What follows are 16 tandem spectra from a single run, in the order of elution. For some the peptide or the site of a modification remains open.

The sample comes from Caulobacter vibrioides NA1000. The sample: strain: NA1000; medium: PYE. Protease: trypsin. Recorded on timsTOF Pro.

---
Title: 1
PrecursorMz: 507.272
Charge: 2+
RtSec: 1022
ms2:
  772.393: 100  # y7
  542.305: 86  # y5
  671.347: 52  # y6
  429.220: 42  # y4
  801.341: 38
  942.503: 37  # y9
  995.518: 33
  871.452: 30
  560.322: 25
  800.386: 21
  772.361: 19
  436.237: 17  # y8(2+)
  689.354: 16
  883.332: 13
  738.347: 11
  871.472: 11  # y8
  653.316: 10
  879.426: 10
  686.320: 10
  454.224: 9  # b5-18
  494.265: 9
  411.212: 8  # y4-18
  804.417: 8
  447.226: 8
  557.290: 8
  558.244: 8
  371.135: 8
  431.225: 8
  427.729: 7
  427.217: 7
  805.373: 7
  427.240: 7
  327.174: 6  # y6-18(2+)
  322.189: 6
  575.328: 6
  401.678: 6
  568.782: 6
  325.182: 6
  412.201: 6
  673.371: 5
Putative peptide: AAVTEINT(-18.01)GR
Probability correct: 85%
Formula: C42H72N14O15; Calculated monoisotopic mass: 1012.5302 Da; Intensity explained: 51%

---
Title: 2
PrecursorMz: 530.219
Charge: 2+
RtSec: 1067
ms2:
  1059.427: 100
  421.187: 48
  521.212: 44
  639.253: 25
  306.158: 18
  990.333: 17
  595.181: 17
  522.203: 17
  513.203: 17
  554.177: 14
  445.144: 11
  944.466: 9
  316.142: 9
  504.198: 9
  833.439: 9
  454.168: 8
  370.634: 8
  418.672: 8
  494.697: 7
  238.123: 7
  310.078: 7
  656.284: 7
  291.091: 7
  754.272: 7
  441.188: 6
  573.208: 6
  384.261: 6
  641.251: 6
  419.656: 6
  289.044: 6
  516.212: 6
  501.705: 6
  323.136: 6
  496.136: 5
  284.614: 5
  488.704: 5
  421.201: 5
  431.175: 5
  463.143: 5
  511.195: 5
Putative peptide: no peptide assigned

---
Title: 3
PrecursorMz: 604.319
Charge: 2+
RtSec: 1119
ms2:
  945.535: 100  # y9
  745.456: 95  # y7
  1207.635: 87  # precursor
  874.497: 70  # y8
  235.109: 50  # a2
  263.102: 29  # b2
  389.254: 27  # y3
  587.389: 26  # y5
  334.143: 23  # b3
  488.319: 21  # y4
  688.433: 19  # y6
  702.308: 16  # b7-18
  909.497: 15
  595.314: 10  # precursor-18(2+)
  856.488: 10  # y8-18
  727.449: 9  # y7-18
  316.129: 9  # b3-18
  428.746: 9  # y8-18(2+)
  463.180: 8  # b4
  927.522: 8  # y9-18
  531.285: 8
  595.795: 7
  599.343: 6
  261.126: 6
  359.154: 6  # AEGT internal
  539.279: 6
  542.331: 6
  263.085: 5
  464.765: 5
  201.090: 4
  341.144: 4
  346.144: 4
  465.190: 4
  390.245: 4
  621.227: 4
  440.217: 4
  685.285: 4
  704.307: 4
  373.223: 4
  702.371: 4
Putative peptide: DFAEGTVVK(+57.02)GK
Probability correct: 65%
Next best: DFAEGTVVKGK(+57.02) 5%

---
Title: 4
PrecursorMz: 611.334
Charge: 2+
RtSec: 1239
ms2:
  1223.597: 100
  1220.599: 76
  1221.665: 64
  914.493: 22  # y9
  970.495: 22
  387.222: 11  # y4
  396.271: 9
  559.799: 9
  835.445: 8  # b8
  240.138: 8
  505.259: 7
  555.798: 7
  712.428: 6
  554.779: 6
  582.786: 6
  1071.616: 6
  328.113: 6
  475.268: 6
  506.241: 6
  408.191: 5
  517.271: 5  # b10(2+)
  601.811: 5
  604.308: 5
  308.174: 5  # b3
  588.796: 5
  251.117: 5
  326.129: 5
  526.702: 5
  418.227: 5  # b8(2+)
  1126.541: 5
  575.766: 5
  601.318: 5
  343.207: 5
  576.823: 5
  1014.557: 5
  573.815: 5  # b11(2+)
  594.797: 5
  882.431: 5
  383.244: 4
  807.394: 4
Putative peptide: AHVGNDIKPTLG
Probability correct: 50%

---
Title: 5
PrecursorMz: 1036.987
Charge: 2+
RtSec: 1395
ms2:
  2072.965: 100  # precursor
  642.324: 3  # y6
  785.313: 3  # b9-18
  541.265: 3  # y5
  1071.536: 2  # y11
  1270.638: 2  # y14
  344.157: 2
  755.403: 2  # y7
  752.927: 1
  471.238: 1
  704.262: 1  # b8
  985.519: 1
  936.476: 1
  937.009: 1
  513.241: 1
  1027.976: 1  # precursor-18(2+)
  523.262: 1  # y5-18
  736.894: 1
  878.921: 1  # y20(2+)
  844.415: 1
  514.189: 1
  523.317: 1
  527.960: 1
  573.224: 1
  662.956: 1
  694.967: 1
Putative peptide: MANTGGGDVGAASASALTAHEGK
Probability correct: 90%
Formula: C83H137N27O33S; Calculated monoisotopic mass: 2071.9593 Da; Intensity explained: 87%

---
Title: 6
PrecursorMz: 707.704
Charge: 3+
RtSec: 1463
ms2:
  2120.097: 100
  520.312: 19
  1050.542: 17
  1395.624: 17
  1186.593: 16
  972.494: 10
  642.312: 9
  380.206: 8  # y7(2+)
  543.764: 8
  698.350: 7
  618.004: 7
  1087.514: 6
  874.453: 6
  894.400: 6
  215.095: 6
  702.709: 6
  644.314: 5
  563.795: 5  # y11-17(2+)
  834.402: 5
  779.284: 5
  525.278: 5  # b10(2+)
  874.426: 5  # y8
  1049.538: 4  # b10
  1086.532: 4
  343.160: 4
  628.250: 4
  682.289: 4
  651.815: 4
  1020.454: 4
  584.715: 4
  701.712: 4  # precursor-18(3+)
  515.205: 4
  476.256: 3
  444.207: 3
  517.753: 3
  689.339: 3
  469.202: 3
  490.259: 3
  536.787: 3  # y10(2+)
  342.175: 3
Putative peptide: EAALH(+57.02)VSNVAVVDSNGKPTR
Probability correct: 25%
Next best: (+57.02)-EAALHVSNVAVVDSNGKPTR 15%

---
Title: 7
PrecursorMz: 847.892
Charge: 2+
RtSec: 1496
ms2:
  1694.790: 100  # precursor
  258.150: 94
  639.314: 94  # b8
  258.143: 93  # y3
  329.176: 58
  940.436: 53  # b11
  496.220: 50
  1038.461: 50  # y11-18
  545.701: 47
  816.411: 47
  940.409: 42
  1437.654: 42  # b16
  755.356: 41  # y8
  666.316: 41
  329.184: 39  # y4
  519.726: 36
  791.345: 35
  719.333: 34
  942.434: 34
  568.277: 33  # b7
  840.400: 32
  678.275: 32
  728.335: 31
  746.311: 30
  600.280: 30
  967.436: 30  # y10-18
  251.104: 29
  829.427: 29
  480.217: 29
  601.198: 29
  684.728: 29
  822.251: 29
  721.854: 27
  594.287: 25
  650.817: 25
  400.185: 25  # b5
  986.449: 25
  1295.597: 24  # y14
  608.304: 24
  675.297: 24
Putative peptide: AGEAAPAAAETPAEEAPAA
Probability correct: 90%
Formula: C71H111N19O29; Calculated monoisotopic mass: 1693.7795 Da; Intensity explained: 38%

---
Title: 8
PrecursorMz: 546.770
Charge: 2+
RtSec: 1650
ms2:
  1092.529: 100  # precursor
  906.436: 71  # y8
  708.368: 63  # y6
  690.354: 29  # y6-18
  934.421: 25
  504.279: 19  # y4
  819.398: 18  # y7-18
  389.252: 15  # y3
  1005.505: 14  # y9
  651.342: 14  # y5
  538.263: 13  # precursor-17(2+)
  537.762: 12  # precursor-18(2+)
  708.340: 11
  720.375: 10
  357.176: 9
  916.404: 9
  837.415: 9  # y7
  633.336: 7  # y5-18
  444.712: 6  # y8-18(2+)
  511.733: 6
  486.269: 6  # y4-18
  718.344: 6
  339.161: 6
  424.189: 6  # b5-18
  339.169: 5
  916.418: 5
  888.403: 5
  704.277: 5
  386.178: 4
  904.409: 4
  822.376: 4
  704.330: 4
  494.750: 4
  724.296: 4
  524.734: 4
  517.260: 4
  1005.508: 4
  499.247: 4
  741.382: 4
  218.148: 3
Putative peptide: SVS(-18.01)EGFDTLR
Probability correct: 65%
Next best: SVSE(-18.01)GFDTLR 25%

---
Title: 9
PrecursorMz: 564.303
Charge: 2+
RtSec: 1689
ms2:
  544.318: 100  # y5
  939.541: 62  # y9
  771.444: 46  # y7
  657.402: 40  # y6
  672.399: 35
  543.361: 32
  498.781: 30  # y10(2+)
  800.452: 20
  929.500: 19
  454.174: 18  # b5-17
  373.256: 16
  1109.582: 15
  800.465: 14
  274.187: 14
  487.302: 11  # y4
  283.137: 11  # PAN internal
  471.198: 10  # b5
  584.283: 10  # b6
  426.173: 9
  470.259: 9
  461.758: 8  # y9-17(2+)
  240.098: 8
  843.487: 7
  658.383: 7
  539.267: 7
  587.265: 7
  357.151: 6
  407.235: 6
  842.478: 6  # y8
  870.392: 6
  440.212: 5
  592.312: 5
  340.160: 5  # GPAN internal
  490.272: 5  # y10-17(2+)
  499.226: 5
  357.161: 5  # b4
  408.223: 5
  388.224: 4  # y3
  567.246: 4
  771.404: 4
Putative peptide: MGPANLGVVNR
Probability correct: 99%
Formula: C47H82N16O14S; Calculated monoisotopic mass: 1126.5917 Da; Intensity explained: 58%

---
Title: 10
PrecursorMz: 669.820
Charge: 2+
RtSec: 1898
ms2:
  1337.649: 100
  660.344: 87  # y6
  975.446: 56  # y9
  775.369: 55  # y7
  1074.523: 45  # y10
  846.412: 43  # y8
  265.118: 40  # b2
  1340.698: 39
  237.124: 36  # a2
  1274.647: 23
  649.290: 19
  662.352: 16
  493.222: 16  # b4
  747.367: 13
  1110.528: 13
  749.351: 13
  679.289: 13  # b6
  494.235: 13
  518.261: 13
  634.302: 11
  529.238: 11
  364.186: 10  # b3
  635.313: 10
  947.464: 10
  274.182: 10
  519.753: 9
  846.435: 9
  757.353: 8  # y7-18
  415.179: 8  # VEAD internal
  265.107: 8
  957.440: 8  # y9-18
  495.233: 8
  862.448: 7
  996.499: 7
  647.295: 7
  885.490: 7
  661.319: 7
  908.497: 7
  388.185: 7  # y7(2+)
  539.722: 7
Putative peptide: TYVEADPFSRPG
Probability correct: 90%
Formula: C60H87N15O20; Calculated monoisotopic mass: 1337.6252 Da; Intensity explained: 52%

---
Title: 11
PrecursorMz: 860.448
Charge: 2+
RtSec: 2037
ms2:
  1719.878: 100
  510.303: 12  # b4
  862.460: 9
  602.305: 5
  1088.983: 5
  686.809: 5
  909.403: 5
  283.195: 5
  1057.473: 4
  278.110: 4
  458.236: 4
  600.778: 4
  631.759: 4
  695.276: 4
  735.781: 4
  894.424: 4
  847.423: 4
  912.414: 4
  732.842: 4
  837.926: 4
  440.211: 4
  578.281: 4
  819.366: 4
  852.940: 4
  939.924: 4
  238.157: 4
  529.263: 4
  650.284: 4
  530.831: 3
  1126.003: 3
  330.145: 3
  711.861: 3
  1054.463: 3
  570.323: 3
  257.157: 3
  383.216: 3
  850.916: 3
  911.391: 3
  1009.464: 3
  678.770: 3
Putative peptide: PK(+57.02)LNSVIDASSDAFAK
Probability correct: 20%
Next best: (+57.02)-PKLNSVIDASSDAFAK 20%

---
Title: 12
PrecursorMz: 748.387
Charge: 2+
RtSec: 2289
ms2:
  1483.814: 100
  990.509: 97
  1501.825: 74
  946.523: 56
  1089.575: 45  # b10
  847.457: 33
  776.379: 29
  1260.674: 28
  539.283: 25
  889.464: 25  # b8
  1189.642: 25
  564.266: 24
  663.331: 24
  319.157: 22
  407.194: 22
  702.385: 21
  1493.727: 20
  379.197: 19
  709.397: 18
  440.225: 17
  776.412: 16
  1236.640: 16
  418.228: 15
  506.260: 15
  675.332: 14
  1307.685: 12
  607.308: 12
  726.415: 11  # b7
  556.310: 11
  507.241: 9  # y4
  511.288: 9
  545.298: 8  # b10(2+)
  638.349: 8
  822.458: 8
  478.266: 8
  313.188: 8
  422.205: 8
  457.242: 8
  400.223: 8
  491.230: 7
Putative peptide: LVWRGGGYVTC(+57.02)AR isolated at M+1
Probability correct: 70%

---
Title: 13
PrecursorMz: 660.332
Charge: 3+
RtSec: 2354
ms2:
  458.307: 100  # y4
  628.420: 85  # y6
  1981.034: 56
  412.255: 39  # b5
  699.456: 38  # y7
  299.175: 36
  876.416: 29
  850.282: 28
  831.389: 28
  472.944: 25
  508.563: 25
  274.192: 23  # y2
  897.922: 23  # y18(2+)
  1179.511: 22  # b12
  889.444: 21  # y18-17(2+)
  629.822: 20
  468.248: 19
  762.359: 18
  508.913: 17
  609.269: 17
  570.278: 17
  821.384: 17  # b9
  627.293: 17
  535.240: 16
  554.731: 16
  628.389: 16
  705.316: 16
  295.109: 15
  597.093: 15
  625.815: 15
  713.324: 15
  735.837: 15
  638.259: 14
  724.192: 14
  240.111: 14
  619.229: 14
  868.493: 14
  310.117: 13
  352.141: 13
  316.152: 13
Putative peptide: ALAGVTGDNDDQTAGIAIVR and a sodium ion in place of a proton (+21.982 Da), position not fixed by the fragments
Probability correct: 40%

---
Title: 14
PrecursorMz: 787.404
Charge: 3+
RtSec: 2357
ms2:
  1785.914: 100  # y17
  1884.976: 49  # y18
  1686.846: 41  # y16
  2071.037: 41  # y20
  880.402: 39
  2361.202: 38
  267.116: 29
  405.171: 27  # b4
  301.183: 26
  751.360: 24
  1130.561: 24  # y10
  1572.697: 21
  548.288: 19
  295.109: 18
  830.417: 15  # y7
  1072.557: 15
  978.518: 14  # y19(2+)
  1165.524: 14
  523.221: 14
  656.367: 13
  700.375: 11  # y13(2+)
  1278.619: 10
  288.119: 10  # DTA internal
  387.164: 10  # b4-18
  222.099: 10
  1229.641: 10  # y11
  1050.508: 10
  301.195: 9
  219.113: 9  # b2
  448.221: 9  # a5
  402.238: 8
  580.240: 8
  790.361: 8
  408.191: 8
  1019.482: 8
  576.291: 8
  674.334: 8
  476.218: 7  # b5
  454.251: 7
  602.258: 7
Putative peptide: FAADAVVDTAGIVN(+0.98)GKPGEIVC(+57.02)R
Probability correct: 40%

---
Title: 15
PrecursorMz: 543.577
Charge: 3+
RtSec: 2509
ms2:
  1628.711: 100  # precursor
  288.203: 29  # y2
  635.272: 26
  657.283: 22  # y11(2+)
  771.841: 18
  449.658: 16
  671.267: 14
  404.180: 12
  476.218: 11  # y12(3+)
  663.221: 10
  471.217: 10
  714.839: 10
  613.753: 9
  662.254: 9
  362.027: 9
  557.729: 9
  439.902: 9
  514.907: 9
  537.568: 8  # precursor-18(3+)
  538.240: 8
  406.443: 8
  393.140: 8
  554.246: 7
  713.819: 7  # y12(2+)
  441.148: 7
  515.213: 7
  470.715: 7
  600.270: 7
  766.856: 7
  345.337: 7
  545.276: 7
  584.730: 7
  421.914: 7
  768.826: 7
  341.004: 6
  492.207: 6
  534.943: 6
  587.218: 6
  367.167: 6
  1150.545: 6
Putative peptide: SDIDSLDNITNDLR plus a calcium ion in place of two protons (+37.947 Da), site not determined
Probability correct: 40%

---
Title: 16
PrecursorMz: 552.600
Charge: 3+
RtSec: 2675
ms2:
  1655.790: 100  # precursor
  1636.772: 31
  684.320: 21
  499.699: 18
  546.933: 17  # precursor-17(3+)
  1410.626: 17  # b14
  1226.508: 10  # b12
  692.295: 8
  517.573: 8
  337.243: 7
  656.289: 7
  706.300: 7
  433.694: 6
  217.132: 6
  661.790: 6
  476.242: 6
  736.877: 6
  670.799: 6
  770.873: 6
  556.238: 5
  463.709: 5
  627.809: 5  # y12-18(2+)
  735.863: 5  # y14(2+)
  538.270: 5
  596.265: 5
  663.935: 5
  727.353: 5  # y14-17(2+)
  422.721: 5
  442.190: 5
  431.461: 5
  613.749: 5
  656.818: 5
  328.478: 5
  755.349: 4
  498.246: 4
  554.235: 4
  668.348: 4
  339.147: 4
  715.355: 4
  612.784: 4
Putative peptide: ANTPFTAAADIDLAVK with a calcium ion in place of two protons (+37.947 Da); the site is not settled
Probability correct: 40%